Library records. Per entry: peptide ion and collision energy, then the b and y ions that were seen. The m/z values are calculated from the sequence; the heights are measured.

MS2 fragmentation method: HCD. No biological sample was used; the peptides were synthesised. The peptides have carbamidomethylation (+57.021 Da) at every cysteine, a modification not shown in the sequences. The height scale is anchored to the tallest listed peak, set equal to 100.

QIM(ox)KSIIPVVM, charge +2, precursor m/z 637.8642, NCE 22
150.058	22	y1
242.150	5	b2
249.127	54	y2
389.185	2	b3
415.744	2	b7^2
445.248	100	y4
464.270	17	b8^2
513.804	52	b9^2
558.332	5	y5
563.339	90	b10^2
717.396	6	b6
830.480	69	b7
1026.602	33	b9
1033.578	7	y9
1125.670	8	b10

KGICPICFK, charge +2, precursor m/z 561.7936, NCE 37
147.113	43	y1
186.124	16	b2
230.123	1	b4^2
278.649	1	b5^2
294.181	39	y2
299.208	19	b3
332.678	2	y5^2
335.191	2	b6^2
412.693	4	y6^2
415.207	1	b7^2
454.212	100	y3
459.238	38	b4
556.291	11	b5
567.296	12	y4
664.349	100	y5
669.375	35	b6
824.379	46	y6
829.406	15	b7
937.463	8	y7
976.474	4	b8
994.485	42	y8

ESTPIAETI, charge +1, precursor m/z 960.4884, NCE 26
233.150	5	y2
318.130	5	b3
362.192	3	y3
433.229	4	y4
528.266	18	b5
599.304	19	b6
643.366	100	y6
728.346	25	b7
744.414	16	y7
829.394	14	b8

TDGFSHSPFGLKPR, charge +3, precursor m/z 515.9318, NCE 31
175.119	4	y1
200.637	1	y3^2
217.082	30	b2
257.179	2	y4^2
272.172	17	y2
274.103	12	b3
285.690	5	y5^2
323.135	1	b6^2
359.224	2	y6^2
366.651	1	b7^2
400.267	13	y3
407.750	16	y7^2
415.177	1	b8^2
421.172	2	b4
451.266	17	y8^2
508.204	1	b5
513.351	6	y4
517.222	4	b10^2
519.796	19	y9^2
563.312	28	y10^2
570.372	29	y5
636.846	15	y11^2
645.263	2	b6
665.357	100	y12^2
717.441	10	y6
722.870	22	y13^2
732.295	4	b7
814.493	49	y7
829.348	1	b8
901.525	23	y8
1033.437	1	b10
1038.584	2	y9
1125.616	1	y10
1146.521	1	b11

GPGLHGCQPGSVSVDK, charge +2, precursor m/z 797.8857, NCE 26
147.113	15	y1
212.103	7	b3
262.140	35	y2
325.187	6	b4
361.208	8	y3
448.240	44	y4
462.246	55	b5
519.267	11	b6
524.735	6	b11^2
547.309	12	y5
574.269	3	b12^2
617.785	10	b13^2
634.341	3	y6
635.796	100	y12^2
667.320	3	b14^2
679.298	13	b7
692.338	16	y13^2
720.849	34	y14^2
724.833	24	b15^2
769.375	14	y15^2
788.415	62	y8
807.357	56	b8
916.473	7	y9
961.431	3	b10
1048.463	11	b11
1076.504	12	y10
1133.526	67	y11
1147.531	30	b12
1234.563	10	b13
1270.584	26	y12
1333.632	20	b14
1440.690	3	y14
1448.659	11	b15

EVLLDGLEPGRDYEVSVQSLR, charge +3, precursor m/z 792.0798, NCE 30
175.119	13	y1
229.118	53	b2
342.202	36	b3
375.235	5	y3
455.286	3	b4
503.294	5	y4
689.394	11	y6
704.863	2	y12^2
753.389	86	y13^2
788.462	9	y7
817.910	31	y14^2
874.452	11	y15^2
902.963	84	y16^2
917.505	3	y8
960.477	100	y17^2
1017.019	50	y18^2
1073.561	40	y19^2
1080.568	6	y9